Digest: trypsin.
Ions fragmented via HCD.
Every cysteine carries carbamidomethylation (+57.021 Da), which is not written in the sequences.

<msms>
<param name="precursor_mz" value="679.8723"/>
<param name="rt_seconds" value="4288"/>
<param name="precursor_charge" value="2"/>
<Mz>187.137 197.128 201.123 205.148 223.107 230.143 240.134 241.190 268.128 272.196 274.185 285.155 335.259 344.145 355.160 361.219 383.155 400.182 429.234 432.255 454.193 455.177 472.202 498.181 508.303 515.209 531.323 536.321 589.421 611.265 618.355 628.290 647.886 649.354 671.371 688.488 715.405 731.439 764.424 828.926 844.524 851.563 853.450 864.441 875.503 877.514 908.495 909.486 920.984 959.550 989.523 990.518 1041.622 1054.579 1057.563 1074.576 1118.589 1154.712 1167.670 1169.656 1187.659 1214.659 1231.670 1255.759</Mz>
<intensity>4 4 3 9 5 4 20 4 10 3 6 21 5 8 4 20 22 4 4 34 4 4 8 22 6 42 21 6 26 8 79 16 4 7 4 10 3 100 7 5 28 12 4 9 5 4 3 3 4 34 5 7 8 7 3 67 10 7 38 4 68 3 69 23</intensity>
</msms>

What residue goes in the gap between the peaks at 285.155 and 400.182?
Here the gap is 115.027, a match for aspartate (D) with its residue mass of 115.027.

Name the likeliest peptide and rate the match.
[Carbamyl]-QIDDILSVASVR, probability 90%

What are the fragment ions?
* 201.123 = int(LS)
* 268.128 = b2-NH3
* 274.185 = y2
* 285.155 = b2
* 344.145 = int(IDD)
* 361.219 = y3
* 383.155 = b3-NH3
* 400.182 = b3
* 429.234 = int(DILS)
* 432.255 = y4
* 498.181 = b4-NH3
* 515.209 = b4
* 531.323 = y5
* 611.265 = b5-NH3
* 618.355 = y6
* 628.290 = b5
* 731.439 = y7
* 844.524 = y8
* 959.550 = y9
* 1074.576 = y10
* 1169.656 = y11-H2O
* 1187.659 = y11

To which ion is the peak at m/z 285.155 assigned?
The m/z 285.155 peak is b2, meaning the first 2 residues (QI), charge 1+.

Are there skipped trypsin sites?
It has none.